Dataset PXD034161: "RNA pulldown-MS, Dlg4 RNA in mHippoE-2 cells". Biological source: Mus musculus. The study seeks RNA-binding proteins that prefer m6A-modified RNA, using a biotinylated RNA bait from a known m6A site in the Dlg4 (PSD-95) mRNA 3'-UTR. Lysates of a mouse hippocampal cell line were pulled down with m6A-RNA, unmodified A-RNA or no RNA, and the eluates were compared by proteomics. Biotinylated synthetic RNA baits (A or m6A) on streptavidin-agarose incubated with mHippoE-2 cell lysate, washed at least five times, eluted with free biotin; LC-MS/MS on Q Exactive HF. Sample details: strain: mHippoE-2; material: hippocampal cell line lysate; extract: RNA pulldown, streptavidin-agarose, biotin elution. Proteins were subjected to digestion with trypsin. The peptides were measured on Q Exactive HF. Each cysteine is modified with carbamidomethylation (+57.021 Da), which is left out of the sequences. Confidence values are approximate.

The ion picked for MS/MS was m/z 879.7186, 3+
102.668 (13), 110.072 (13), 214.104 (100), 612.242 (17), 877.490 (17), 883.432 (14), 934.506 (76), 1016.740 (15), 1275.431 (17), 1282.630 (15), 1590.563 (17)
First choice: (-17.03)-QEDVEDHYEM(+15.99)GEELGSGQFAIVR
Confidence in the match: possible
Could also be: none found
Precursor neutral mass: 2636.134 Da
Assignments: 110.072 [imm H], 877.490 [y8], 934.506 [y9], 1275.431 [b10], 1590.563 [b13]